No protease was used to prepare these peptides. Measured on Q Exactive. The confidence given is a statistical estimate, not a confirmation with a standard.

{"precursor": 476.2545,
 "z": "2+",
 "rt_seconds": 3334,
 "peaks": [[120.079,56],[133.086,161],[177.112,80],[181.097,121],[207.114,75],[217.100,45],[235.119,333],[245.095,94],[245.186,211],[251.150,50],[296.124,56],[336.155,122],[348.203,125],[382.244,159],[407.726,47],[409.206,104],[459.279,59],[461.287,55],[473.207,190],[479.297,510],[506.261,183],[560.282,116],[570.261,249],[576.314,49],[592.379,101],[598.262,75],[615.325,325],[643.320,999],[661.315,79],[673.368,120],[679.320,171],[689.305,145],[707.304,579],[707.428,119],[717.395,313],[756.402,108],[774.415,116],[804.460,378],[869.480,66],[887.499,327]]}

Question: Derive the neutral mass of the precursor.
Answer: A neutral mass of 950.494 Da follows from (m/z − 1.00728) × 2.

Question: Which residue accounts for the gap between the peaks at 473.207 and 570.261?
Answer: Measured gap 97.054 versus residue mass 97.053: a match to proline (P).

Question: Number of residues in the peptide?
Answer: The peptide is 8 residues long.

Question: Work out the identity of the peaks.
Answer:
mz,ion
181.097,b2-CH4SO+
217.100,a2+
245.095,b2+
245.186,y2+
296.124,b3-CH4SO+
348.203,int(LPH)
382.244,y3+
409.206,b4-CH4SO+
461.287,y4-H2O+
473.207,b4+
479.297,y4+
506.261,b5-CH4SO+
560.282,int(PDLPH)
570.261,b5+
592.379,y5+
643.320,b6-CH4SO+
673.368,int(PDLPHL)
689.305,b6-H2O+
756.402,b7-CH4SO+
804.460,y7+

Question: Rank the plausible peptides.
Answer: M[Oxidation]PDLPHLL
Certainty: 0.99

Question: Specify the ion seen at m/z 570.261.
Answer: mz=570.261; ion=b5+; description=the first 5 residues (MPDLP), charge 1+

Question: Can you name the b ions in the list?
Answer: b2, b4 and b5.

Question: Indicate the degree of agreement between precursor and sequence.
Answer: The deviation from the calculated m/z of 476.2520 is +5.2 ppm.

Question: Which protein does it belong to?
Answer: Ras and Rab interactor-like protein (RINL, Q6ZS11), residues 115 to 122.